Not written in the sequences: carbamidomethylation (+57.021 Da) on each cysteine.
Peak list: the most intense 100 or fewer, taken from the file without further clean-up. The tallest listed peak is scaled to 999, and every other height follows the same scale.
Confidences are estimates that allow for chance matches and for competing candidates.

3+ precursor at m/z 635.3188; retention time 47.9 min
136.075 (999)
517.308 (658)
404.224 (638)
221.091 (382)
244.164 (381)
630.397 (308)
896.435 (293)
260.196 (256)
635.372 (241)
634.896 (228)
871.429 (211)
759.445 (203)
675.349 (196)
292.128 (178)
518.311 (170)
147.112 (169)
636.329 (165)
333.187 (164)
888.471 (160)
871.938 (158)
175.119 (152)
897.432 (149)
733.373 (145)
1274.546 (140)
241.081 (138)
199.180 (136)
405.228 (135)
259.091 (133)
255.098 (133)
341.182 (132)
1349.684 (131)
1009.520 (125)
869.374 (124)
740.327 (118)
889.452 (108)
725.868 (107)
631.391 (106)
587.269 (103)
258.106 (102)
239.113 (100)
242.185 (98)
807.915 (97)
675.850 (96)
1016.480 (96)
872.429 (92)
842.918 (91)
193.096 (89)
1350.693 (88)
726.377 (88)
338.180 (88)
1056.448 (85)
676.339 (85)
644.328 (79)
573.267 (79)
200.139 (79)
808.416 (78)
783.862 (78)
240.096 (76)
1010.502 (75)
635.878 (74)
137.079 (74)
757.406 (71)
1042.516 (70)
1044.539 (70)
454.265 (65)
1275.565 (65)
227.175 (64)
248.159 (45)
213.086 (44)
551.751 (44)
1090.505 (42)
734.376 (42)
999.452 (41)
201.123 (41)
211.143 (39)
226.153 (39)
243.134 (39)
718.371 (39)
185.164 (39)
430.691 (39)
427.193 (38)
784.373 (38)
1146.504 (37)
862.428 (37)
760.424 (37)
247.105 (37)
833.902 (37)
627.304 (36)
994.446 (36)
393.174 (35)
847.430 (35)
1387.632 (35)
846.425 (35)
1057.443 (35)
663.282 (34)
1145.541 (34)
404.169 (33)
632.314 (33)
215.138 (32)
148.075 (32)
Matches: {"LKEQMEEQEELIASAR": "near certain"}
Formula: C79H134N22O30S; Theoretical neutral mass: 1902.9357 Da; Mass error: -0.6 ppm; Bonds covered: 8 of 15; Measured neutral mass: 1902.935 Da; Order not fixed by the main ion series: L1-K2, E3-Q8, S14-A15
Matched peaks:
| m/z | ion |
|---|---|
| 175.119 | y1 |
| 333.187 | y3 |
| 404.224 | y4 |
| 517.308 | y5 |
| 630.397 | y6 |
| 759.445 | y7 |
| 888.471 | y8 |
| 242.185 | b2 |
| 1016.480 | b8 |
| 573.267 | b9++ |
| 1274.546 | b10 |
| 1387.632 | b11 |
| 999.452 | b8-NH3 |
| 405.228 | y4 isotope |
| 518.311 | y5 isotope |

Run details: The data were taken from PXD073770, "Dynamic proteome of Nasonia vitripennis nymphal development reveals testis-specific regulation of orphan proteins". Biological source: Nasonia vitripennis. The protease used was trypsin. Instrument | Q Exactive HF.